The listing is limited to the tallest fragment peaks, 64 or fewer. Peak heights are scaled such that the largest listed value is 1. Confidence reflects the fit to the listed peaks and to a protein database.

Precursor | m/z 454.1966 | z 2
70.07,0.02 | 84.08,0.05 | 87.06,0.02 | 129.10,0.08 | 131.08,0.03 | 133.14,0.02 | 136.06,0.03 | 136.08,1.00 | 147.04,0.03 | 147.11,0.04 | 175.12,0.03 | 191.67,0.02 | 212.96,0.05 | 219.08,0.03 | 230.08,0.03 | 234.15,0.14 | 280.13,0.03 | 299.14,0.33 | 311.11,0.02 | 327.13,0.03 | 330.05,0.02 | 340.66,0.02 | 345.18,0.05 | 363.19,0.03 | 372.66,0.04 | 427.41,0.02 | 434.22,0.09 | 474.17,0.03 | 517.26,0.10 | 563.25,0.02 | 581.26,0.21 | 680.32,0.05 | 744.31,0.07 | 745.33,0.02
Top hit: YYM(+15.99)AESK
Probability correct: 99%
Molecular formula: C40H58N8O14S
Monoisotopic mass: 906.3793 Da
Precursor mass error: -0.7 ppm
Intensity explained: 87%
Bonds covered: 6 of 6
Order not shown by the fragments: none
Fragment matches: 84.08 (imm(K-NH3)), 129.10 (y1-H2O), 136.08 (imm(Y)), 147.11 (y1), 219.08 (int(M(+15.99)A)), 234.15 (y2), 299.14 (a2), 311.11 (int(YM(+15.99))), 327.13 (b2), 340.66 (y6-CH4SO(2+)), 345.18 (y3-H2O), 363.19 (y3), 372.66 (y6(2+)), 434.22 (y4), 474.17 (b3), 517.26 (y5-CH4SO), 563.25 (y5-H2O), 581.26 (y5), 680.32 (y6-CH4SO), 744.31 (y6)

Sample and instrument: Sampled organism(s): Bos taurus. Sample conditions: strain: German Holstein; material: kidney cortex and medulla; medium: total mixed ration, 15% crude protein. The protease here was trypsin. MS used: Q Exactive HF.